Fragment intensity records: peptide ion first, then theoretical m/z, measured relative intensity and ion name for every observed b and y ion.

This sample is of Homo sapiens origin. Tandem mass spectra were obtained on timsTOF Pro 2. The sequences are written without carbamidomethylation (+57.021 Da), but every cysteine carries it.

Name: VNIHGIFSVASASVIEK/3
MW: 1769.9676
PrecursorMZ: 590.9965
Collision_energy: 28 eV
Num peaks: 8
434.74 88 b8(2+)
484.27 86 b9(2+)
519.79 100 b10(2+)
575.34 69 y5
634.37 53 b6
646.38 72 y6
733.41 29 y7
804.45 56 y8

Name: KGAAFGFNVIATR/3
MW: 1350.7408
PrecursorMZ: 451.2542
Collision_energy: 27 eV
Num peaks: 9
347.20 100 y3
460.29 71 y4
475.27 94 b5
532.29 63 b6
559.36 40 y5
673.40 51 y6
679.36 60 b7
793.40 68 b8
892.47 31 b9

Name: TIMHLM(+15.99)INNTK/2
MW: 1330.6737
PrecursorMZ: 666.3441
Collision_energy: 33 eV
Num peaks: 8
215.14 100 b2
362.20 75 y3
589.33 68 y5
736.37 53 y6
743.36 44 b6
849.45 35 y7
856.44 44 b7
986.51 58 y8

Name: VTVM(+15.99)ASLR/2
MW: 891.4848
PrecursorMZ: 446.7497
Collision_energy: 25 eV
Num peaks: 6
375.24 62 y3
446.27 58 y4
447.23 42 b4
593.31 68 y5
692.38 100 y6
793.42 36 y7

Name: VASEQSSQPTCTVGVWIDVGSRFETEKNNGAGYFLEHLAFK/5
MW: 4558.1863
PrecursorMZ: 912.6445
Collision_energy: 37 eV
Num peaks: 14
387.19 23 b4
515.25 56 b5
584.31 43 y9(2+)
602.28 40 b6
689.31 65 b7
817.37 50 b8
857.49 62 y7
914.42 100 b9
1004.56 36 y8
1015.47 11 b10
1175.50 34 b11
1229.61 69 y21(2+)
1258.12 61 y22(2+)
1276.55 40 b12

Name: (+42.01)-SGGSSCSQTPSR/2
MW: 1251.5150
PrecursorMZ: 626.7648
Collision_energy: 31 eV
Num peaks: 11
331.12 69 b4
359.20 100 y3
460.25 61 y4
578.19 67 b6
588.31 63 y5
675.34 85 y6
793.28 72 b8
835.37 34 y7
894.33 40 b9
922.40 16 y8
1009.44 69 y9

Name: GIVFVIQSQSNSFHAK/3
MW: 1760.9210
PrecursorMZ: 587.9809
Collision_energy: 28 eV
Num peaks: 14
417.25 43 b4
516.32 40 b5
567.27 58 y10(2+)
589.31 43 y5
623.81 100 y11(2+)
673.35 45 y12(2+)
703.35 25 y6
746.88 94 y13(2+)
790.38 55 y7
796.41 83 y14(2+)
918.44 44 y8
1005.47 66 y9
1133.53 32 y10
1246.62 65 y11

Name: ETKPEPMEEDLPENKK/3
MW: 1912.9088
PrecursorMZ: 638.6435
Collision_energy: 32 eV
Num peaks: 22
359.19 39 b3
364.72 40 y6(2+)
389.25 17 y3
422.23 43 y7(2+)
456.25 40 b4
486.75 42 y8(2+)
518.29 8 y4
551.27 3 y9(2+)
585.29 20 b5
615.35 58 y5
665.32 100 y11(2+)
728.43 19 y6
778.37 27 y13(2+)
813.38 49 b7
842.42 46 y14(2+)
843.46 36 y7
884.41 36 b15(2+)
942.42 21 b8
972.50 36 y8
1101.54 24 y9
1186.49 37 b10
1329.64 31 y11